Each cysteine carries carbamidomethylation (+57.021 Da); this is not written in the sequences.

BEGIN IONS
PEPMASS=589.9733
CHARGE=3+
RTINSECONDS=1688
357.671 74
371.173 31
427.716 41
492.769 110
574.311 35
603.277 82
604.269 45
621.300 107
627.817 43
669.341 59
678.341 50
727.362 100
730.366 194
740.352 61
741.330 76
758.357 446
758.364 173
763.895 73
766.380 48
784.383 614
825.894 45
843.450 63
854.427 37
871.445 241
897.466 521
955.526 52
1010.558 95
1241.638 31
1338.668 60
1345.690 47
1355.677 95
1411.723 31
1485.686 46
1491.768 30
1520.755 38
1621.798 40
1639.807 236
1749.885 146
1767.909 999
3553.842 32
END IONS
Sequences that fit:
1. KNNYTHILGGSSTFTK 99%
Elemental formula: C78H122N22O25; Theoretical neutral mass: 1766.8951 Da; Share of listed intensity explained: 82%; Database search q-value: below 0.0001
Matched peaks:
ion	m/z
b6-NH3^2	371.173
b7-NH3^2	427.716
b8^2	492.769
y11^2	574.311
b5-NH3	604.269
b5	621.300
b12-H2O^2	627.817
b13-H2O^2	678.341
y7	727.362
a6	730.366
b6-H2O	740.352
b6-NH3	741.330
b6	758.357
y8-H2O	766.380
y8	784.383
a7	843.450
b7-NH3	854.427
b7	871.445
y9	897.466
y10	1010.558
b13-H2O	1355.677
y13	1411.723
b14	1520.755
b15	1621.798
y15	1639.807
precursor	1767.909

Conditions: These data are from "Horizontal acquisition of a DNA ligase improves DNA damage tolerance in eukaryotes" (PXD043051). The sample was obtained from Adineta vaga. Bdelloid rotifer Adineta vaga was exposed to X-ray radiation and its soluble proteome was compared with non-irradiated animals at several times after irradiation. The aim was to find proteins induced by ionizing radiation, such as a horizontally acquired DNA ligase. Sample details: material: whole animal soluble protein extract. Proteolysis was carried out with trypsin. The mass spectrometer used for acquisition was timsTOF Pro.